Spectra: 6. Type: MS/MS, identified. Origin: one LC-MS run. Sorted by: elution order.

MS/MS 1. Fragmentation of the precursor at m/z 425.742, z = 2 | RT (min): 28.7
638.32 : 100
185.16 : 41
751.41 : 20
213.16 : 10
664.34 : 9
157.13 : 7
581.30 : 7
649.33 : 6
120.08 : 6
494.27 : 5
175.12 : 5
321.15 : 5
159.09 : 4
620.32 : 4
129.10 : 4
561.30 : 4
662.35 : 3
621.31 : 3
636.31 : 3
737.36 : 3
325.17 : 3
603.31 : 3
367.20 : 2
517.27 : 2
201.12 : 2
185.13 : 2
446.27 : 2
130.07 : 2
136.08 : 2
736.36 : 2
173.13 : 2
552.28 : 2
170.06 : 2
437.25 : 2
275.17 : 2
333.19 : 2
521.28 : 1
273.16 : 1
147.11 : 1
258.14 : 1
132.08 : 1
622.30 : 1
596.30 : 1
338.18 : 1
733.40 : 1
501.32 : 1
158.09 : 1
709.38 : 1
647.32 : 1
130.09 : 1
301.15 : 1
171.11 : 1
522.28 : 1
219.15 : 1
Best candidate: VLGSGVYR
Estimated confidence: 99%
Alternative assignments: none
Labelled peaks: 175.12: y1+, 338.18: y2+, 437.25: y3+, 494.27: y4+, 581.30: y5+, 638.32: y6+, 751.41: y7+, 213.16: b2+, 158.09: y1-NH3+, 321.15: y2-NH3+, 620.32: y6-H2O+, 733.40: y7-H2O+, 367.20: y7-H2O++, 185.16: a2+, 171.11: internal-LG, 258.14: internal-LGS, 301.15: internal-GSGV, 136.08: immonium Y

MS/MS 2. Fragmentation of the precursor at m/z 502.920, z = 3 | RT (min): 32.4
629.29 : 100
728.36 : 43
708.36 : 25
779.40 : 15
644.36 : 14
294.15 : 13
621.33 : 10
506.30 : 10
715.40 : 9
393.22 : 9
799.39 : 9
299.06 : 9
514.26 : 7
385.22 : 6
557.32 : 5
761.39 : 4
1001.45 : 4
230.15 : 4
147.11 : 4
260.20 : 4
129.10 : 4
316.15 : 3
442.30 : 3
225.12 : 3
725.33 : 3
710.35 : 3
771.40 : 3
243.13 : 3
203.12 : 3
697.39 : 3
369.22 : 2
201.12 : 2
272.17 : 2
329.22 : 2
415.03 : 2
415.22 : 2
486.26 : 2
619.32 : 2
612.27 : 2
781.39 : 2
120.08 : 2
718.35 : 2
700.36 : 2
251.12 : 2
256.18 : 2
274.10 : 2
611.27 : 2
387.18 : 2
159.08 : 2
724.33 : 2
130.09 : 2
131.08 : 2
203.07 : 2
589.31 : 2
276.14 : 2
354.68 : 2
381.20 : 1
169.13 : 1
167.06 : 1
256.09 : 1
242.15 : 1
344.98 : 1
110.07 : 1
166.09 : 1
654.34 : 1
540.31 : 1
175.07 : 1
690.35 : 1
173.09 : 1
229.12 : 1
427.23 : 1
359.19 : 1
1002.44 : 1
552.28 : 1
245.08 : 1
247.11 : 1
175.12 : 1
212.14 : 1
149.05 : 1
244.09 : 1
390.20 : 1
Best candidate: RVEEDVASDLVM[Oxidation]K
Estimated confidence: 99%
Alternative assignments: none
Labelled peaks: 147.11: y1+, 294.15: y2+, 393.22: y3+, 506.30: y4+, 621.33: y5+, 708.36: y6+, 354.68: y6++, 779.40: y7+, 390.20: y7++, 256.18: b2+, 385.22: b3+, 514.26: b4+, 629.29: b5+, 728.36: b6+, 799.39: b7+, 1001.45: b9+, 129.10: y1-H2O+, 130.09: y1-NH3+, 230.15: y2-CH4SO+, 276.14: y2-H2O+, 329.22: y3-CH4SO+, 442.30: y4-CH4SO+, 644.36: y6-CH4SO+, 690.35: y6-H2O+, 715.40: y7-CH4SO+, 761.39: y7-H2O+, 381.20: y7-H2O++, 611.27: b5-H2O+, 612.27: b5-NH3+, 700.36: a6+, 771.40: a7+, 131.08: internal-AS-CO, 159.08: internal-AS, 175.07: internal-SD-CO, 201.12: internal-VE-CO, 203.07: internal-SD, 229.12: internal-VE, 245.08: internal-ED, 247.11: internal-VM[Oxidation], 256.09: internal-ASD-H2O, 274.10: internal-ASD, 316.15: internal-SDL, 415.22: internal-SDLV

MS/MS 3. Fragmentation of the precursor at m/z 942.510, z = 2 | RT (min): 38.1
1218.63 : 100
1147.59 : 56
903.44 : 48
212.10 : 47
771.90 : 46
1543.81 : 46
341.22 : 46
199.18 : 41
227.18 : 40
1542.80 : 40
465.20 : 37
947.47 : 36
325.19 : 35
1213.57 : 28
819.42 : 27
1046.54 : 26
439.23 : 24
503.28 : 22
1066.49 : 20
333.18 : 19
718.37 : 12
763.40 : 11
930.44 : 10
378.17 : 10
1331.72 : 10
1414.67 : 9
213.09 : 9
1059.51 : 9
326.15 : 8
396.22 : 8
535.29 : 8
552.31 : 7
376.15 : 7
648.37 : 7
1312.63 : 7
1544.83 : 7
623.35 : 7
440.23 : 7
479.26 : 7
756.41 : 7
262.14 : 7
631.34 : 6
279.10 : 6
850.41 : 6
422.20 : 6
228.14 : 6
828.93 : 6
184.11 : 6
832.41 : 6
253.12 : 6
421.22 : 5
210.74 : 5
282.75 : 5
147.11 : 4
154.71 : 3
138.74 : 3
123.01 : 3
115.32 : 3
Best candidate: LINPNIATVQTSQGLADK isolated at M+1
Estimated confidence: 90%
Alternative assignments: none
Labelled peaks: 147.11: y1+, 262.14: y2+, 333.18: y3+, 503.28: y5+, 631.34: y6+, 718.37: y7+, 819.42: y8+, 947.47: y9+, 1046.54: y10+, 1147.59: y11+, 1218.63: y12+, 1331.72: y13+, 1542.80: y15+, 771.90: y15++, 828.93: y16++, 227.18: b2+, 341.22: b3+, 552.31: b5+, 930.44: y9-NH3+, 763.40: y15-NH3++, 535.29: b5-NH3+, 648.37: b6-NH3+, 199.18: a2+, 184.11: internal-NP-CO, 212.10: internal-NP, 228.14: internal-IN, 325.19: internal-INP, 326.15: internal-NPN, 439.23: internal-INPN, 1543.81: y15+ iso1

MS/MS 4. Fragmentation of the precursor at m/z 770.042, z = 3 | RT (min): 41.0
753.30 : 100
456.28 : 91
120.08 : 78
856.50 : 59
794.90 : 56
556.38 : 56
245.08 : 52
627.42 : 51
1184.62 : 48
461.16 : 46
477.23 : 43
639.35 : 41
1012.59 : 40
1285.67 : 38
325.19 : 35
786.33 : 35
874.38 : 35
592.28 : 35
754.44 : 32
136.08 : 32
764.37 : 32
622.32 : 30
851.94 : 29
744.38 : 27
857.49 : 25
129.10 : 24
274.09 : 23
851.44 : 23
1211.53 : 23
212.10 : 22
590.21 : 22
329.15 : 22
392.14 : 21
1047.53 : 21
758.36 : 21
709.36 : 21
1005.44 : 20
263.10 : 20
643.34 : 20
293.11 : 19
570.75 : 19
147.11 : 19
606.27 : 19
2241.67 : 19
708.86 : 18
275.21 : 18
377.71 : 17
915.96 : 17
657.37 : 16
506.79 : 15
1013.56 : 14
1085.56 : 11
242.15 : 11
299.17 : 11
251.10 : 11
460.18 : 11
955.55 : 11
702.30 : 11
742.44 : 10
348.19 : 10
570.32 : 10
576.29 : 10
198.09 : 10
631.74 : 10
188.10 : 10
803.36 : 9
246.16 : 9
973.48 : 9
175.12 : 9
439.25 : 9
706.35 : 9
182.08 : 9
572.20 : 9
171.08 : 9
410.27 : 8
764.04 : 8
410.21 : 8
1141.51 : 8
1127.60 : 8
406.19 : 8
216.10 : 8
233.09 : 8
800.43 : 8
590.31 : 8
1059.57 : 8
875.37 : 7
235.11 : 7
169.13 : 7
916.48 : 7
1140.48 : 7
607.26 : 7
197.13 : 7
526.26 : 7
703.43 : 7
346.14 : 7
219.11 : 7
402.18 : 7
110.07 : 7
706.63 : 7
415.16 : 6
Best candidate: QSFDEITAMTGDGVNDAPALKK
Estimated confidence: 99%
Alternative assignments: none
Labelled peaks: 147.11: y1+, 275.21: y2+, 556.38: y5+, 627.42: y6+, 742.44: y7+, 856.50: y8+, 955.55: y9+, 1012.59: y10+, 506.79: y10++, 1127.60: y11+, 1184.62: y12+, 1285.67: y13+, 643.34: y13++, 708.86: y14++, 744.38: y15++, 794.90: y16++, 851.44: y17++, 915.96: y18++, 973.48: y19++, 216.10: b2+, 129.10: y1-H2O+, 198.09: b2-H2O+, 346.14: b3-NH3+, 460.18: b4-H2O+, 461.16: b4-NH3+, 590.21: b5-NH3+, 702.30: b6-H2O+, 803.36: b7-H2O+, 874.38: b8-H2O+, 875.37: b8-NH3+, 1005.44: b9-H2O+, 188.10: a2+, 764.04: prec-H2O+++, 764.37: prec-NH3+++, 233.09: internal-MT, 235.11: internal-SF, 245.08: internal-DE, 263.10: internal-FD, 392.14: internal-FDE, 120.08: immonium F, 709.36: y14++ iso1, 851.94: y17++ iso1

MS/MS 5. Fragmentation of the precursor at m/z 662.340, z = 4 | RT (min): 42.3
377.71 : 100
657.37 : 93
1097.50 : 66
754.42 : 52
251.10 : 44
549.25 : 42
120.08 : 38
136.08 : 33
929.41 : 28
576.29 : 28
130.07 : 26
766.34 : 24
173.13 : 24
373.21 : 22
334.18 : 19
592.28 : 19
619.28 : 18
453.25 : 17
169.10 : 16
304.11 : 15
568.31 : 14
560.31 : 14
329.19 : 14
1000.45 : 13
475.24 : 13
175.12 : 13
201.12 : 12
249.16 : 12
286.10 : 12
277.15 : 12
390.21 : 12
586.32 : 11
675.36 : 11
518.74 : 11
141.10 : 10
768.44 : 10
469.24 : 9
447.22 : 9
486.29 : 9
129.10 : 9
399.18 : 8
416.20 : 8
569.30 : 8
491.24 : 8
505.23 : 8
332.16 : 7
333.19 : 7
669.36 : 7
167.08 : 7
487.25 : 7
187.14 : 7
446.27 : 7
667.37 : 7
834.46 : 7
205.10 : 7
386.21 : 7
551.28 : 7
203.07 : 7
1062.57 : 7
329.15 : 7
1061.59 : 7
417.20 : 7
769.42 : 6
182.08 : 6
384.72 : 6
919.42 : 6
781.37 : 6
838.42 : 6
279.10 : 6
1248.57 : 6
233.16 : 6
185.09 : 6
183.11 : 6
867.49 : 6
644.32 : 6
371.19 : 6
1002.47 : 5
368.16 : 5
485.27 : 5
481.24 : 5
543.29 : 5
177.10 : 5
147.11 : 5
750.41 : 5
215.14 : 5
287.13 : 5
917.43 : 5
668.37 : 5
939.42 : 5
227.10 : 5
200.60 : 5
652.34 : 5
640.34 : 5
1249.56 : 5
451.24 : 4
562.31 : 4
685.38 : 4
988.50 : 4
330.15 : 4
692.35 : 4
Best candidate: EAFLGHPVTNAVITVPAYFNDSQR
Estimated confidence: 90%
Alternative assignments: none
Labelled peaks: 175.12: y1+, 390.21: y3+, 505.23: y4+, 619.28: y5+, 766.34: y6+, 929.41: y7+, 1000.45: y8+, 1097.50: y9+, 549.25: y9++, 675.36: b13++, 330.15: b3-H2O+, 287.13: internal-TNA, 332.16: internal-PAY, 120.08: immonium F, 136.08: immonium Y

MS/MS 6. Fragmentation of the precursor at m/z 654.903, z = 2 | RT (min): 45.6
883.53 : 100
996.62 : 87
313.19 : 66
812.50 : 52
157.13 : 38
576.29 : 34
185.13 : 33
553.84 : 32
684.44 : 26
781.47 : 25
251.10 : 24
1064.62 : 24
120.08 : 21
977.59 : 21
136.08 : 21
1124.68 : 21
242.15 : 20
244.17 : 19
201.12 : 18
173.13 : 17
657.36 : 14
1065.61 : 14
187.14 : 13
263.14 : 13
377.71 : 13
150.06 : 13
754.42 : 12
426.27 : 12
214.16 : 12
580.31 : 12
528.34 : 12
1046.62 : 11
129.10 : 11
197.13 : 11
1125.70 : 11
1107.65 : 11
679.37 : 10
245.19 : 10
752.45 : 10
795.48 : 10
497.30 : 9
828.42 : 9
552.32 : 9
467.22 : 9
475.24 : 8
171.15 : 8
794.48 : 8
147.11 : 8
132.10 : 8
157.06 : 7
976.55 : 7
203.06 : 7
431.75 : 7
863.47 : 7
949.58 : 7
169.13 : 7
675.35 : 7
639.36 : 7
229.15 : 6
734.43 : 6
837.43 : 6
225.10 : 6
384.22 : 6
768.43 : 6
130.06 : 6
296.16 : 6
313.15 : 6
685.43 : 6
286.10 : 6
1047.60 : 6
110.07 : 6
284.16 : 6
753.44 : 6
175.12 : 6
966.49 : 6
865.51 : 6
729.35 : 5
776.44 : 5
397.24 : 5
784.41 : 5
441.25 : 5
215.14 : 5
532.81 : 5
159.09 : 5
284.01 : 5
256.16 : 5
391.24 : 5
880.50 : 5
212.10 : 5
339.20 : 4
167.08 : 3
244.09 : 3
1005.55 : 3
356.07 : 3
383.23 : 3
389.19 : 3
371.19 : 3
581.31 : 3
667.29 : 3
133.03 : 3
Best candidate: ALQLAQRPVSLL
Estimated confidence: 99%
Alternative assignments: none
Labelled peaks: 132.10: y1+, 245.19: y2+, 528.34: y5+, 684.44: y6+, 812.50: y7+, 883.53: y8+, 996.62: y9+, 1124.68: y10+, 185.13: b2+, 313.19: b3+, 426.27: b4+, 497.30: b5+, 781.47: b7+, 391.24: b7++, 977.59: b9+, 1064.62: b10+, 532.81: b10++, 794.48: y7-H2O+, 1107.65: y10-NH3+, 553.84: y10-H2O++, 296.16: b3-NH3+, 1047.60: b10-NH3+, 157.13: a2+, 169.13: internal-PV-CO, 173.13: internal-SL-CO, 197.13: internal-PV, 201.12: internal-SL, 214.16: internal-LQ-CO, 242.15: internal-LQ, 284.16: internal-PVS, 397.24: internal-PVSL

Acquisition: This one is from Homo sapiens. Acquired with HCD fragmentation.